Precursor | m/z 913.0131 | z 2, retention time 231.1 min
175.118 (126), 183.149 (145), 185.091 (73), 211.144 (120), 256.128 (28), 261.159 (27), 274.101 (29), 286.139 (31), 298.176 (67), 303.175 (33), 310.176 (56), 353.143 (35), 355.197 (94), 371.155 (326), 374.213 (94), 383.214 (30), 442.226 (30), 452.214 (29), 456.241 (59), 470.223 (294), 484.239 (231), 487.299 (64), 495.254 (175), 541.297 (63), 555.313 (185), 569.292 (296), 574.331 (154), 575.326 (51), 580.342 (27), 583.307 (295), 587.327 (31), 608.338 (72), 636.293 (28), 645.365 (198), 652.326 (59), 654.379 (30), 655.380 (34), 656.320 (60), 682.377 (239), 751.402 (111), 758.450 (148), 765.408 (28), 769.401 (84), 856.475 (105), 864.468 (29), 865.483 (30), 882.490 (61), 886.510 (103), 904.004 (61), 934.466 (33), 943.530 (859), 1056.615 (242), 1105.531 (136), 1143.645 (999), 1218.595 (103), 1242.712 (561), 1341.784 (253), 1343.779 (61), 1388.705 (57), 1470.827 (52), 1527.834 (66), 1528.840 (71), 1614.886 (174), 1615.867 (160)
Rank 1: LPSGEVVSIGQLASLAQR, probability 0.99
PTMs: none; Formula: C79H137N23O26; Error: +0.6 ppm; Bond coverage: 17 of 17; Source protein: Helicase SRCAP (SRCAP, Q6ZRS2); Species: Homo sapiens; Residues the ladder does not order: none
Assigned peaks:
175.118	y1 +R
303.175	y2 +Q
374.213	y3 +A
487.299	y4 +L
574.331	y5 +S
645.365	y6 +A
758.450	y7 +L
886.510	y8 +Q
943.530	y9 +G
1056.615	y10 +I
1143.645	y11 +S
1242.712	y12 +V
1341.784	y13 +V
1470.827	y14 +E
1527.834	y15 +G
1614.886	y16 +S
856.475	y17(2+) +P
211.144	b2 +LP
298.176	b3 +S
355.197	b4 +G
484.239	b5 +E
583.307	b6 +V
682.377	b7 +V
769.401	b8 +S
882.490	b9 +I
751.402	b8-H2O
183.149	a2
456.241	a5
555.313	a6
654.379	a7
904.004	parent-H2O(2+)
185.091	internal PS
274.101	internal SGE
286.139	internal GEV
371.155	internal PSGE
470.223	internal PSGEV
569.292	internal PSGEVV
1528.840	y15 iso1

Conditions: The biological material was derived from Homo sapiens. Experimental condition: strain: K562; treatment: none (nuclear proteome); extract: nuclear extract, FASP digest; method: label-free, SAX fractionation; fraction: SAX pH 8. Proteins were cut into peptides with trypsin. The technique used to fragment the peptides was HCD.